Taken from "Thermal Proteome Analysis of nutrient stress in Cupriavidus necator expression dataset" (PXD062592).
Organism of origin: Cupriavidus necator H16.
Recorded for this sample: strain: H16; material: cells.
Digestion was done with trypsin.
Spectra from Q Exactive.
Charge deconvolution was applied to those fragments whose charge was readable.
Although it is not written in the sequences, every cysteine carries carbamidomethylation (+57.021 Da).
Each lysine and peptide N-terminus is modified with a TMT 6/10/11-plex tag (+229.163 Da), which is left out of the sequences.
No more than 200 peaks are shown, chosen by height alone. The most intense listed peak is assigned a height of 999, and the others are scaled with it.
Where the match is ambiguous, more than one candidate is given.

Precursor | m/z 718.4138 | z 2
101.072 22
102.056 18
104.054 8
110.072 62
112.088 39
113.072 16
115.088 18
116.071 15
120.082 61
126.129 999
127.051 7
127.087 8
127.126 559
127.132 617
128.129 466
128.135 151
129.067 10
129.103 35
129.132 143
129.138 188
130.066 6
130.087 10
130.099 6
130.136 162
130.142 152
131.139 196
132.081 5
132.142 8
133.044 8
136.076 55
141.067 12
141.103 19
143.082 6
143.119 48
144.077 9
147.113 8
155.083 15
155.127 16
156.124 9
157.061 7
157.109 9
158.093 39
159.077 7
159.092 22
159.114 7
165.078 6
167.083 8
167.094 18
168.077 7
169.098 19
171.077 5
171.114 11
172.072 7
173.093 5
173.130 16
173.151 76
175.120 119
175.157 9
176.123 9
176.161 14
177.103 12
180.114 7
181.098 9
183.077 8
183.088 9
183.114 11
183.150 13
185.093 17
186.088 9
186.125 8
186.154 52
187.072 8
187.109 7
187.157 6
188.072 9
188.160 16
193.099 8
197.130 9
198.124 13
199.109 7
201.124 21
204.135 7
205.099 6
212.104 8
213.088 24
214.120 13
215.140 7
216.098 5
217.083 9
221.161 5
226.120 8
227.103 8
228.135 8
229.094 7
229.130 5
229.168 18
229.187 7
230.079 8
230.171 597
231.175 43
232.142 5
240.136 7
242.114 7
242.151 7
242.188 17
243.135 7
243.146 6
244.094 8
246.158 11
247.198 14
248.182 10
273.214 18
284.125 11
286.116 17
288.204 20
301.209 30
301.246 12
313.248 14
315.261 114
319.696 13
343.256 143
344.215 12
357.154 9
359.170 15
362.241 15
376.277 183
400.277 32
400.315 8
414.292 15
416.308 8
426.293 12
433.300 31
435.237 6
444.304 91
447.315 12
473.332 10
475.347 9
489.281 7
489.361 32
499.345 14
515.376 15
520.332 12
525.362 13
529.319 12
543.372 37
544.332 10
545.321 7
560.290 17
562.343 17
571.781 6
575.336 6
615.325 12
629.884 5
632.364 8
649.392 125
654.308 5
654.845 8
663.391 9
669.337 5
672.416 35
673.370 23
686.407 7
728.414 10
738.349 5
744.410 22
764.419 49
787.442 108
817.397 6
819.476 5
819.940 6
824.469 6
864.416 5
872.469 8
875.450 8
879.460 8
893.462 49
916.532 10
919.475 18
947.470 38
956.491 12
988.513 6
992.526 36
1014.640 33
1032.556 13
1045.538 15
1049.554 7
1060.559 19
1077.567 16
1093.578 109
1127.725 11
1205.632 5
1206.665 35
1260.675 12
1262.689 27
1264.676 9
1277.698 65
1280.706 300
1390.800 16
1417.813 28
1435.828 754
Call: ITVEDCLK
Probability: 99%
Close rivals: none
Mods: only the fixed ones
Theoretical neutral mass: 1434.8158 Da
Error: -1.9 ppm
Explained intensity: 71%
Backbone bonds with an ion: 7 of 7
Protein: DNA-directed RNA polymerase subunit omega (rpoZ, Q0KD22)
Location: 4-11
Protein's organism: Cupriavidus necator
Measured neutral mass: 1434.813 Da
Order taken from the database: none
Peak annotations: {"126.13": "reporter", "1435.83": "p", "127.13": "reporter", "230.17": "intact tag", "127.13": "reporter", "128.13": "reporter", "131.14": "reporter", "129.14": "reporter", "376.28": "y1", "130.14": "reporter", "130.14": "reporter", "128.14": "reporter", "129.13": "reporter", "343.26": "b1", "649.39": "y3", "315.26": "a1", "1093.58": "y7", "787.44": "b5", "444.30": "b2", "893.46": "y5", "764.42": "y4", "231.18": "intact tag iso1", "947.47": "b6", "543.37": "b3", "992.53": "y6", "672.42": "b4", "489.36": "y2", "1060.56": "b7", "102.06": "imm(E)", "919.48": "a6", "515.38": "a3", "1032.56": "a7", "525.36": "b3-H2O", "426.29": "b2-H2O", "132.14": "reporter iso1", "416.31": "a2", "875.45": "y5-H2O", "133.04": "imm(C(cam))", "632.36": "y3-NH3"}